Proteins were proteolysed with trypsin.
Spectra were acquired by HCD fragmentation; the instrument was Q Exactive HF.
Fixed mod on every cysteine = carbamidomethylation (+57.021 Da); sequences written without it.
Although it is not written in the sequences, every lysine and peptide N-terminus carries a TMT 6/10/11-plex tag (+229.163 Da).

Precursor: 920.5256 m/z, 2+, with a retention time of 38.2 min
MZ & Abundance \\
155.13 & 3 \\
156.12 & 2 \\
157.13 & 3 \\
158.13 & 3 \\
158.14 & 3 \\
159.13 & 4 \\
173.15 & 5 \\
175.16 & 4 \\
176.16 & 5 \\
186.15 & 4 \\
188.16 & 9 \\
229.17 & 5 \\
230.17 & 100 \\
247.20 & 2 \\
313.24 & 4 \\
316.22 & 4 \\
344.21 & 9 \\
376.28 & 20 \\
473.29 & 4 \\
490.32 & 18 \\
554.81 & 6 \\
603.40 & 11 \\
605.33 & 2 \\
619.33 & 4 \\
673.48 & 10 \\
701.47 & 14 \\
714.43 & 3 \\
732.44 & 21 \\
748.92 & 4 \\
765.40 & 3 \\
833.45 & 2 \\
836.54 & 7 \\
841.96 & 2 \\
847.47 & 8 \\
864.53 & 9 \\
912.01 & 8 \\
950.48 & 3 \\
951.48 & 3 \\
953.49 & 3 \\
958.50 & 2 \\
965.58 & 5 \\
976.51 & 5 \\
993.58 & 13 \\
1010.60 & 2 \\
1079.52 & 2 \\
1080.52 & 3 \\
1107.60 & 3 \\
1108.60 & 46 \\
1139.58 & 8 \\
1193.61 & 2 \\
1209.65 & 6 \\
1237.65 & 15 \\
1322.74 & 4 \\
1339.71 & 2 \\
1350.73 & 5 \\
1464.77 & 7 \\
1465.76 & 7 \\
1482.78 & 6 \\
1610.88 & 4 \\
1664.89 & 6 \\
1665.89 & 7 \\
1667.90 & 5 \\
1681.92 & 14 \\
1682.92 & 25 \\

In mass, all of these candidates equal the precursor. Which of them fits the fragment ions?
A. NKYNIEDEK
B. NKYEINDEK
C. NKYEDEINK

The peptide is NKYEDEINK (C).

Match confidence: 99%
Peak labels:
- cleaved tag, 230.17
- a1, 316.22
- b1, 344.21
- y1, 376.28
- y2-NH3, 473.29
- y2, 490.32
- b5^2, 554.81
- y3, 603.40
- b6^2, 619.33
- a2, 673.48
- b2, 701.47
- y4-H2O, 714.43
- y4, 732.44
- y8^2, 748.92
- internal KYED, 765.40
- a3, 836.54
- y5, 847.47
- b3, 864.53
- parent-NH3^2, 912.01
- y6-H2O, 958.50
- a4, 965.58
- y6, 976.51
- b4, 993.58
- b5, 1108.60
- y7, 1139.58
- a6, 1209.65
- b6, 1237.65
- a7, 1322.74
- b7, 1350.73
- b8, 1464.77